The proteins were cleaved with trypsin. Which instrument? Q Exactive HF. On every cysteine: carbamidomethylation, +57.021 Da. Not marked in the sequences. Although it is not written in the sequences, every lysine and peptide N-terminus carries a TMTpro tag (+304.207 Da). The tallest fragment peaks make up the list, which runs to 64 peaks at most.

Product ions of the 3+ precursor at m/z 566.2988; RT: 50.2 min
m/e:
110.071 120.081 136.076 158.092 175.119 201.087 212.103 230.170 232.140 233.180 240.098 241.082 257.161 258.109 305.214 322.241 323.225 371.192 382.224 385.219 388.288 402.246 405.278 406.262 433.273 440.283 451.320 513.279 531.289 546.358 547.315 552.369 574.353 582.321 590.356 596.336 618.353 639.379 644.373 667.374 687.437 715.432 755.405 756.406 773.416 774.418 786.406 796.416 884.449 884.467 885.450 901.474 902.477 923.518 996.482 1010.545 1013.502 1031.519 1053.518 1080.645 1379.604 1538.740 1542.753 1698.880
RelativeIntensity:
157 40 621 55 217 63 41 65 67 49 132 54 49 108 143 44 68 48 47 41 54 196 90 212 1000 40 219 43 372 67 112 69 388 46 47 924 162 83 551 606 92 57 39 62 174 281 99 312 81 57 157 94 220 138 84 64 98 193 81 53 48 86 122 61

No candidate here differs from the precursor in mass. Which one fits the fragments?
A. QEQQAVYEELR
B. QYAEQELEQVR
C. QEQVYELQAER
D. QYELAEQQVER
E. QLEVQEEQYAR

Answer: B
The matched b and y ions number 2 for A, 11 for B, 2 for C, 4 for D and 3 for E.

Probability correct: 0.99
Peaks accounted for: 175.119 [y1]; 402.246 [y3]; 531.289 [y4]; 644.373 [y5]; 773.416 [y6]; 901.474 [y7]; 433.273 [b1]; 596.336 [b2]; 667.374 [b3]; 796.416 [b4]; 1053.518 [b6]; 158.092 [y1-NH3]; 257.161 [y2-NH3]; 385.219 [y3-NH3]; 513.279 [y4-H2O]; 755.405 [y6-H2O]; 884.449 [y7-NH3]; 405.278 [a1]; 639.379 [a3]; 201.087 [int(AE)]; 240.098 [int(EQ-H2O)]; 258.109 [int(EQ)]; 371.192 [int(QEL)]; 136.076 [imm(Y)]; 305.214 [tag ion]